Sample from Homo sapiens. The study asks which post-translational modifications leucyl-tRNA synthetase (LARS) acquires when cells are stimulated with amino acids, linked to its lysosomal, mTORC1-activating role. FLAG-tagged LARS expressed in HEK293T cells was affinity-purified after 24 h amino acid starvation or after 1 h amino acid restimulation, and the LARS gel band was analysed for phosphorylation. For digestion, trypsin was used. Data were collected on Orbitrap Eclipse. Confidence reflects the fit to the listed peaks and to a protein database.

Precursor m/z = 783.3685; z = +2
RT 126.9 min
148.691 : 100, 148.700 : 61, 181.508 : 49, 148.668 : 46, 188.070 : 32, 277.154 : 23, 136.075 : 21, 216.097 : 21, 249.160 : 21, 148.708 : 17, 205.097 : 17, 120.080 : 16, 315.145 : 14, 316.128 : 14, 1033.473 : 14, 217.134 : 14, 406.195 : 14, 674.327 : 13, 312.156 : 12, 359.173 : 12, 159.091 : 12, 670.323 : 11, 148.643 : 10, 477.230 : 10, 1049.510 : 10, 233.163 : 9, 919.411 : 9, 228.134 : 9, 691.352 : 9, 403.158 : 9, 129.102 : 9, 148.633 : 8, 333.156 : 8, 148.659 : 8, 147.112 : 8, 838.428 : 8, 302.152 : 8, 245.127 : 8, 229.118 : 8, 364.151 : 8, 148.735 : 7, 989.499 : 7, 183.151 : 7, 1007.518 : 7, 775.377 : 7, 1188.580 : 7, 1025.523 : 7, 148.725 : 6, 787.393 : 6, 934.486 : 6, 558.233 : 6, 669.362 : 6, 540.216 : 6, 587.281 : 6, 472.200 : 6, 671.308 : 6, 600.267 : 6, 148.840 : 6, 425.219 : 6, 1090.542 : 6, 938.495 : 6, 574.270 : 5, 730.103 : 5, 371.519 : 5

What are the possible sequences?
IYEAPDVMNLSQW 99%

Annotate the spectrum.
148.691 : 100 ?, 148.700 : 61 ?, 181.508 : 49 ?, 148.668 : 46 ?, 188.070 : 32 ?, 277.154 : 23 b2, 136.075 : 21 immonium Y, 216.097 : 21 ?, 249.160 : 21 a2, 148.708 : 17 ?, 205.097 : 17 y1, 120.080 : 16 ?, 315.145 : 14 y2-H2O, 316.128 : 14 y2-NH3, 1033.473 : 14 b9, 217.134 : 14 ?, 406.195 : 14 b3, 674.327 : 13 ?, 312.156 : 12 internal-PDV, 359.173 : 12 internal-MNL, 159.091 : 12 immonium W, 670.323 : 11 internal-PDVMNL, 148.643 : 10 ?, 477.230 : 10 b4, 1049.510 : 10 ?, 233.163 : 9 ?, 919.411 : 9 b8, 228.134 : 9 ?, 691.352 : 9 ?, 403.158 : 9 y3-NH3, 129.102 : 9 ?, 148.633 : 8 ?, 333.156 : 8 y2, 148.659 : 8 ?, 147.112 : 8 ?, 838.428 : 8 ?, 302.152 : 8 ?, 245.127 : 8 ?, 229.118 : 8 ?, 364.151 : 8 internal-YEA, 148.735 : 7 ?, 989.499 : 7 ?, 183.151 : 7 ?, 1007.518 : 7 ?, 775.377 : 7 ?, 1188.580 : 7 ?, 1025.523 : 7 ?, 148.725 : 6 ?, 787.393 : 6 ?, 934.486 : 6 ?, 558.233 : 6 ?, 669.362 : 6 ?, 540.216 : 6 ?, 587.281 : 6 ?, 472.200 : 6 ?, 671.308 : 6 b6-H2O, 600.267 : 6 ?, 148.840 : 6 ?, 425.219 : 6 ?, 1090.542 : 6 ?, 938.495 : 6 ?, 574.270 : 5 ?, 730.103 : 5 ?, 371.519 : 5 ?

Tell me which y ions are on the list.
y1 and y2.

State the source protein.
Nucleoporin SEH1 (SEH1L, Q96EE3), residues 141 to 153.